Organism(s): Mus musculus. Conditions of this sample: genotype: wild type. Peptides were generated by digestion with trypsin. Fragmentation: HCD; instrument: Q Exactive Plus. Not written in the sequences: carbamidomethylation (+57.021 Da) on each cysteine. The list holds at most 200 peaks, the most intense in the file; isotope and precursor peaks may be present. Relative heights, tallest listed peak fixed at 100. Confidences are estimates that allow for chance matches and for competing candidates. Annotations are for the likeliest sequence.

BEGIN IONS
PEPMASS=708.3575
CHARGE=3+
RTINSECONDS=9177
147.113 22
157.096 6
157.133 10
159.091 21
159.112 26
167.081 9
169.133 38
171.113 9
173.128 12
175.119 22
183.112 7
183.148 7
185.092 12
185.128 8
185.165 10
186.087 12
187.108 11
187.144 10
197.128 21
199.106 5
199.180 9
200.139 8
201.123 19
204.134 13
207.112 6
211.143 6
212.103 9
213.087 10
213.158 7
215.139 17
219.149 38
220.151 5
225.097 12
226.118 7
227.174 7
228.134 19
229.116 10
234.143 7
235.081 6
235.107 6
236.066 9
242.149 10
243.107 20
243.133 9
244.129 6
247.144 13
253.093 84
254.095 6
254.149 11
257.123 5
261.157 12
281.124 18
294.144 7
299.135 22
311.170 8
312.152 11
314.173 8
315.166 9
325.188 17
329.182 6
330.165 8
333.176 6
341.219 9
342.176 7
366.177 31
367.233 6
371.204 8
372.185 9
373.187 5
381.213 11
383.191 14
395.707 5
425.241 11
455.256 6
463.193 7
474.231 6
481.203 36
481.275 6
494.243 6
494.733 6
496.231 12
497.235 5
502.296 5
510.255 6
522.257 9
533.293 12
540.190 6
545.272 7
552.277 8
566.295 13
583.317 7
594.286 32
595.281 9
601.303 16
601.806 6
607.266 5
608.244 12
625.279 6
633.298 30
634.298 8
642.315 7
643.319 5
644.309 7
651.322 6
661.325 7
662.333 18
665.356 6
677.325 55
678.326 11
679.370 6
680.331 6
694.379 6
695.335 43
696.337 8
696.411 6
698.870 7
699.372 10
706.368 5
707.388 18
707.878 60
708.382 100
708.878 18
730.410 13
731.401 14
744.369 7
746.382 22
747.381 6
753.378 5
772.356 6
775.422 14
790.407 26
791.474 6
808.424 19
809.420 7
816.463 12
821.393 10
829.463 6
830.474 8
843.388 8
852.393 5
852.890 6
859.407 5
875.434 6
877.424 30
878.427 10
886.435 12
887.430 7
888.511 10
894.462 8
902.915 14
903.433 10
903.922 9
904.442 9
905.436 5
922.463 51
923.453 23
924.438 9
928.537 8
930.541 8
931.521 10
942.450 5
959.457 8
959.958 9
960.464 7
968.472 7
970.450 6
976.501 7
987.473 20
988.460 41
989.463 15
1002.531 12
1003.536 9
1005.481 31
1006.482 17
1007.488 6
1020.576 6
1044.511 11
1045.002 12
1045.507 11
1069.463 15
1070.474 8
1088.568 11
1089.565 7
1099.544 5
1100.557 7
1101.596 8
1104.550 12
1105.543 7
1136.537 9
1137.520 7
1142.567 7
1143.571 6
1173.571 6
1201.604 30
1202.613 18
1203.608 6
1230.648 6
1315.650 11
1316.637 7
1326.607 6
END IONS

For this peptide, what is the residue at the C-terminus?
Lysine, symbol K.

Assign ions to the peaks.
y1 +K at 147.11, y2 +S at 234.14, y3 +F at 381.21, y5 +HD at 633.30, y6 +L at 746.38, y7 +M at 877.42, y8 +Q at 1005.48, y9 +V at 1104.55, y10 +P at 1201.60, y10²⁺ at 601.30, y11 +N at 1315.65, b2 +DH at 253.09, b3 +I at 366.18, b4 +D at 481.20, b5 +I at 594.29, b6 +T at 695.34, b7 +I at 808.42, b8 +N at 922.46, b9²⁺ +P at 510.26, y7-H2O at 859.41, y8-H2O at 987.47, y8-NH3 at 988.46, y8-H2O²⁺ at 494.24, y8-NH3²⁺ at 494.73, b2-H2O at 235.08, b4-H2O at 463.19, b6-H2O at 677.33, b7-H2O at 790.41, b7-H2O²⁺ at 395.71, a2 at 225.10, a5 at 566.30, a8 at 894.46, internal PV-CO at 169.13, internal IT-CO at 187.14, internal PV at 197.13, internal IN-CO at 200.14, internal ID-CO at 201.12, internal FS-CO at 207.11, internal NP at 212.10, internal IT at 215.14, internal IN at 228.13, internal ID at 229.12, internal FS at 235.11, internal NPV at 311.17, internal DIT-H2O at 312.15, internal INP at 325.19, internal TIN at 329.18, internal DIT at 330.17, internal PVQMLH at 706.37, b2 M+1 at 254.10, y10²⁺ M+1 at 601.81, y5 M+1 at 634.30, b6-H2O M+1 at 678.33, b6 M+1 at 696.34, y6 M+1 at 747.38, y7 M+1 at 878.43, y8-NH3 M+1 at 989.46, y8 M+1 at 1006.48, y8 M+2 at 1007.49, y10 M+1 at 1202.61, y10 M+2 at 1203.61

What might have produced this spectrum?
DHIDITINPVQMLHDFSK
ID confidence: 0.99
Alternatives: none

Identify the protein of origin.
Disintegrin and metalloproteinase domain-containing protein 23 (Adam23, Q9R1V7), residues 354 to 371.